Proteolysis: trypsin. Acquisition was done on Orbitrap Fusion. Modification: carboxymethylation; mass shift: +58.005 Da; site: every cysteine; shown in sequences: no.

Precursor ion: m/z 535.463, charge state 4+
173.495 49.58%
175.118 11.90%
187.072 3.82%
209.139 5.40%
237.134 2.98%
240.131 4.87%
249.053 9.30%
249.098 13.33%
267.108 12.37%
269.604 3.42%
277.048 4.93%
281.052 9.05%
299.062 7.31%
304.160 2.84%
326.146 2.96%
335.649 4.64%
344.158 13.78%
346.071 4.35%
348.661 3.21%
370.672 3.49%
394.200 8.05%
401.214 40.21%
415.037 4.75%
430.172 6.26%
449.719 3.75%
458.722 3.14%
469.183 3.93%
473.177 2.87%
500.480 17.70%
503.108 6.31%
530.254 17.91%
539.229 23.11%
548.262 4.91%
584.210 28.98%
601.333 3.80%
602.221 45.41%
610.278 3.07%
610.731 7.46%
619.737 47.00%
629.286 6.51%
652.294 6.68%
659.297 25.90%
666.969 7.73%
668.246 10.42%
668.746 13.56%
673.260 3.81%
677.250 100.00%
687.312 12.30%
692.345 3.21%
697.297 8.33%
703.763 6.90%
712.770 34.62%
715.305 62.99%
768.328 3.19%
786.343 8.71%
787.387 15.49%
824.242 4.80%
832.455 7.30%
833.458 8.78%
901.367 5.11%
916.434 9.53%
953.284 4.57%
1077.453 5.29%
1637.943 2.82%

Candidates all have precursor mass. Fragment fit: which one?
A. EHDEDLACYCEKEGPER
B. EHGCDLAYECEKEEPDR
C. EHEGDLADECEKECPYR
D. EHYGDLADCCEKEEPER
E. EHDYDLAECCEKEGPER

Answer: D

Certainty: 99%
Fragment matches: 175.118 (y1), 187.072 (internal AD), 249.053 (internal DC-28), 249.098 (b2-18), 267.108 (b2), 277.048 (internal DC), 304.160 (y2), 394.200 (y6(2+)), 401.214 (y3), 430.172 (b3), 449.719 (y7-18(2+)), 458.722 (y7(2+)), 469.183 (b4-18), 473.177 (internal HYGD), 530.254 (y4), 539.229 (y8(2+)), 584.210 (b5-18), 602.221 (b5), 610.731 (y9-18(2+)), 619.737 (y9(2+)), 659.297 (y5), 668.246 (y10-18(2+)), 668.746 (y10-18(2+) isotope), 677.250 (y10(2+)), 687.312 (a6), 697.297 (b6-18), 703.763 (y11-18(2+)), 712.770 (y11(2+)), 715.305 (b6), 768.328 (b7-18), 786.343 (b7), 787.387 (y6), 901.367 (b8), 916.434 (y7), 1077.453 (y8)